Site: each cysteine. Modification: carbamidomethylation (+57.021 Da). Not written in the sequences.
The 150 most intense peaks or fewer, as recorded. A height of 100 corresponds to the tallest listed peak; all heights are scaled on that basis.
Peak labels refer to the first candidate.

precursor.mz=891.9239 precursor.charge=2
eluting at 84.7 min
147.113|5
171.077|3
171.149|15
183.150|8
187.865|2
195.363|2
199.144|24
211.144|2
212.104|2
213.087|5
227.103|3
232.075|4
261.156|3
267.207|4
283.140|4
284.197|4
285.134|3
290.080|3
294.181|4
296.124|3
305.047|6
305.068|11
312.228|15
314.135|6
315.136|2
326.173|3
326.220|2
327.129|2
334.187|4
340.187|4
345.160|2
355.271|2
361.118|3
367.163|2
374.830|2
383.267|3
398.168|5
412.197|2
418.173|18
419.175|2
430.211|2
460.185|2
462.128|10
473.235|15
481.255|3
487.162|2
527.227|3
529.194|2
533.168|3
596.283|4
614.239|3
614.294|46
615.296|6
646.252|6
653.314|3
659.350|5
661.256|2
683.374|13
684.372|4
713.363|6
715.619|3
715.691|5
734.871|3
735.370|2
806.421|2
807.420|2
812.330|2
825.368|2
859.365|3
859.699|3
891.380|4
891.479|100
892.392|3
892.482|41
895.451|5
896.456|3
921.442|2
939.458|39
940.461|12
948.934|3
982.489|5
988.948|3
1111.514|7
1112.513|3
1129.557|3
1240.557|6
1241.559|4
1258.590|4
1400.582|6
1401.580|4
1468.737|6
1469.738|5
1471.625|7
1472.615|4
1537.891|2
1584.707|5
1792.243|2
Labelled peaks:
418.173  y3 +HFD
614.294  y5 +PV
713.363  y6 +V
939.458  y8 +PE
1111.514  y10 +GD
1240.557  y11 +E
1400.582  y12 +C
1471.625  y13 +A
1584.707  y14 +I
199.144  b2 +VV
312.228  b3 +I
383.267  b4 +A
596.283  y5-H2O
921.442  y8-H2O
171.149  a2
355.271  a4
213.087  int(DP)
227.103  int(PE)
232.075  int(AC)
284.197  int(VIA)
285.134  int(HF)
290.080  int(CE)
326.173  int(PEV)
334.187  int(PVH)
345.160  int(IAC)
361.118  int(ACE)
462.128  int(CEGD)
481.255  int(PVHF)
659.350  int(PEVPVH)
419.175  y3 iso1
615.296  y5 iso1
940.461  y8 iso1
1112.513  y10 iso1
1241.559  y11 iso1
1401.580  y12 iso1
1472.615  y13 iso1
Sequences that fit:
#1 VVIACEGDPEVPVHFD - very strong, 99%
Formula: C79H119N19O26S
Theoretical neutral mass: 1781.8294 Da
Intensity explained: 45%
From protein: Ribonuclease 4 (Rnase4, Q9JJH1)
Observed mass: 1781.833 Da
Cleavage: one end was not made by the enzyme

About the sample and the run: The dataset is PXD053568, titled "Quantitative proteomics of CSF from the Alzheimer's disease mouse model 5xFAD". In terms of species, the sample is from Mus musculus. The enzyme used for digestion was trypsin. Which instrument and fragmentation? Q Exactive HF and HCD.